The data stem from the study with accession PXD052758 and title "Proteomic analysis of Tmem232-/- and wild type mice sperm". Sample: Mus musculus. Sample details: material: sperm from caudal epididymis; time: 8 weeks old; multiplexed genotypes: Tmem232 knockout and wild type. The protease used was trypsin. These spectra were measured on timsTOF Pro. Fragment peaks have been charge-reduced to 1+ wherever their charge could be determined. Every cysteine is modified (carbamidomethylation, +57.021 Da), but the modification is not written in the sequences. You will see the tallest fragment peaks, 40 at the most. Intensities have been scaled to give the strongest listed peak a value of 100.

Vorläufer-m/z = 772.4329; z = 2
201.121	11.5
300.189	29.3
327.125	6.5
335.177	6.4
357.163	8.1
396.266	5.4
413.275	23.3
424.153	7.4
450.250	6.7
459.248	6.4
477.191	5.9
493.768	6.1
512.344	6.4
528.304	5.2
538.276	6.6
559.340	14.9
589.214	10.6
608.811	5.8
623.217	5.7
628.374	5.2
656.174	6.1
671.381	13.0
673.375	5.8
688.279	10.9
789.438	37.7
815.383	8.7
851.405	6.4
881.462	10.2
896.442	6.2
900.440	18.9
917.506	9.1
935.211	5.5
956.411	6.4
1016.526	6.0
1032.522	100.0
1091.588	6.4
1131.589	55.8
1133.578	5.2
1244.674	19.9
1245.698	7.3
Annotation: int(VT) at 201.121, b3 at 300.189, b4 at 413.275, b5 at 512.344, y8 at 1032.522, y9 at 1131.589, y10 at 1244.674
Candidate peptides:
#1 VVTLVEHPFVFTR | 90%
Modifications: none; Molecular formula: C74H114N18O18; Precursor mass error: -3.0 ppm; Intensity explained: 47%; Bonds covered: 3 of 12; Organism: Mus musculus; Precursor neutral mass: 1542.851 Da